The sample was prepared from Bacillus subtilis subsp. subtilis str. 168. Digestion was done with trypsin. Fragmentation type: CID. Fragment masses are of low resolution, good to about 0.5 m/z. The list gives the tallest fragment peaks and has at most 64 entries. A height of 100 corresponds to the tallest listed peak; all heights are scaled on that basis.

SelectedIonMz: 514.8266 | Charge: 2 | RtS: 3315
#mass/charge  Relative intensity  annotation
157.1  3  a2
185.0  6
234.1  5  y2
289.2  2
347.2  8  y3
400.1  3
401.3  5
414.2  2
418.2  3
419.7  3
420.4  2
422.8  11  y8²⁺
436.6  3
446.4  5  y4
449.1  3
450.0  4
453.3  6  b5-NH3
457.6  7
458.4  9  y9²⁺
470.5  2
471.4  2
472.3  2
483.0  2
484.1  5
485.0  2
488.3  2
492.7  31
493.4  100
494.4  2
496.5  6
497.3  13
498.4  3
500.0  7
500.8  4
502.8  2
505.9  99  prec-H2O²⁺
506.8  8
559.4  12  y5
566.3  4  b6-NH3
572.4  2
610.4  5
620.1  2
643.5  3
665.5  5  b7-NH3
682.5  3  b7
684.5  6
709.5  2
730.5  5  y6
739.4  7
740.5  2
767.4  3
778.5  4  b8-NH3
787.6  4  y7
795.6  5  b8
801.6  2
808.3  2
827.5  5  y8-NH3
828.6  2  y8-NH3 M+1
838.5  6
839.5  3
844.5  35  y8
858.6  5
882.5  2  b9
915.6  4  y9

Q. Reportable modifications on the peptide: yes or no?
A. Yes: carbamylation on K5.

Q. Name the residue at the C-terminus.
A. It is lysine (K).

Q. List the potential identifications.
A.
1) LAGGK(carb)LVLSK (prob. 90%)